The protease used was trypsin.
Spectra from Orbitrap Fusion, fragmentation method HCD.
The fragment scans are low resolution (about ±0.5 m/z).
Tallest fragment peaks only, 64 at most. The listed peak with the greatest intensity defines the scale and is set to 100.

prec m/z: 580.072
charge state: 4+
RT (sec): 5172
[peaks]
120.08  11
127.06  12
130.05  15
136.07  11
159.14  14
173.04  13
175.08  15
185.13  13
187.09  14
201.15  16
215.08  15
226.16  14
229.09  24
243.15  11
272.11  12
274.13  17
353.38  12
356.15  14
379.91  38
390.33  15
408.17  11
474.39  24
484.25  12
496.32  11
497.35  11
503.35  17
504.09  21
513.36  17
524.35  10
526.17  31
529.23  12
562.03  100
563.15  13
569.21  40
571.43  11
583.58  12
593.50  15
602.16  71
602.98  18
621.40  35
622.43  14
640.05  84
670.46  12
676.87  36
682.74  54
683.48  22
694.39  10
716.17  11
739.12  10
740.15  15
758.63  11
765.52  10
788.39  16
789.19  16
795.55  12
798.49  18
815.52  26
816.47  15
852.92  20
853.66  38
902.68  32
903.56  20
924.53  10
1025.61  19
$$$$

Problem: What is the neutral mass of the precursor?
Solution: 2316.259 Da; that is (m/z − 1.00728) times 4.

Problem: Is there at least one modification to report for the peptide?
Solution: The answer is no.

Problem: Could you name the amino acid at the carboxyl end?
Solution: Arginine, i.e. R.

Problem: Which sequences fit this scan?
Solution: {"GDVELVESRPLPPLGHFSLVR": 0.99}

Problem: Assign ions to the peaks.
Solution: 120.08 imm. F | 173.04 b2 | 175.08 y1 | 272.11 b3 | 274.13 y2 | 379.91 y6^2+ | 474.39 y4 | 513.36 y9^2+ | 526.17 y14^3+ | 562.03 y10^2+ | 569.21 y15^3+ | 602.16 y16^3+ | 621.40 y5 | 622.43 y5 M+1 | 640.05 y17^3+ | 788.39 y14^2+ | 798.49 y7-NH3 | 815.52 y7 | 816.47 y7 M+1 | 852.92 y15^2+ | 902.68 y16^2+ | 1025.61 y9

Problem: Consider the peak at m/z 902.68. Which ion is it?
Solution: The peak at m/z 902.68 is assigned to y16^2+, which represents the last 16 residues (VESRPLPPLGHFSLVR), charge 2+.